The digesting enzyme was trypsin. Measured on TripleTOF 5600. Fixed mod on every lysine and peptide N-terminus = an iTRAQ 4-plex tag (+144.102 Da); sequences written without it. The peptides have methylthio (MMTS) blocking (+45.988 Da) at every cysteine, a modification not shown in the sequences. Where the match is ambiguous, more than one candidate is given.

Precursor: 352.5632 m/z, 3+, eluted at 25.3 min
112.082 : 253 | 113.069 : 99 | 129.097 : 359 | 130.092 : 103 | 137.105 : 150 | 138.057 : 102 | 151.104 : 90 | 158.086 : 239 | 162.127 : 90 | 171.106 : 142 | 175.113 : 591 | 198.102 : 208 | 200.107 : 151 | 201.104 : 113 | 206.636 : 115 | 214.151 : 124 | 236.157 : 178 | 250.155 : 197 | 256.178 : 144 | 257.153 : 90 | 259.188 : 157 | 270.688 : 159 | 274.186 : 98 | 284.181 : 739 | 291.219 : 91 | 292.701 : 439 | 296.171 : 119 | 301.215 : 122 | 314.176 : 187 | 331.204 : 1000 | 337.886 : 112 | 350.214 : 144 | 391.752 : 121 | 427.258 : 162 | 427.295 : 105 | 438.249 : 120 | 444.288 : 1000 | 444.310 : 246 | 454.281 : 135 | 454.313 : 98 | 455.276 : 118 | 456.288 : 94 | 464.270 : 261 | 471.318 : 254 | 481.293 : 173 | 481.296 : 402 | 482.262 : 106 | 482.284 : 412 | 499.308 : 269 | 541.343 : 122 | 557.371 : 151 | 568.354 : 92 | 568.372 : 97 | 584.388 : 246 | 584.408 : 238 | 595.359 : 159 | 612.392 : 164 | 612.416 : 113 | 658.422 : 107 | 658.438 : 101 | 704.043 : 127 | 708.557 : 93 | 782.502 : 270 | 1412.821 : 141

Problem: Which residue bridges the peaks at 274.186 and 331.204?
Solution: The distance between the peaks is 57.018, which fits the residue mass of glycine (G), 57.021.

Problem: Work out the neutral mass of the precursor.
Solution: 1054.668 Da; that is (m/z − 1.00728) times 3.

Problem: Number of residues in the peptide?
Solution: A total of 8 residues.

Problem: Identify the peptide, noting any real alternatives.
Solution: RPTILGVR
Certainty: secure, 99%
Runners-up: none in contention

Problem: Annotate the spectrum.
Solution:
m/z 274.186: y2
m/z 331.204: y3
m/z 444.288: y4
m/z 557.371: y5
m/z 658.422: y6
m/z 301.215: b1
m/z 499.308: b3
m/z 250.155: b3^2+
m/z 612.392: b4
m/z 782.502: b6
m/z 391.752: b6^2+
m/z 256.178: y2-H2O
m/z 314.176: y3-NH3
m/z 427.258: y4-NH3
m/z 481.296: b3-H2O
m/z 482.284: b3-NH3
m/z 595.359: b4-NH3
m/z 471.318: a3

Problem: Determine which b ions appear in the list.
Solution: b1, b3, b4 and b6.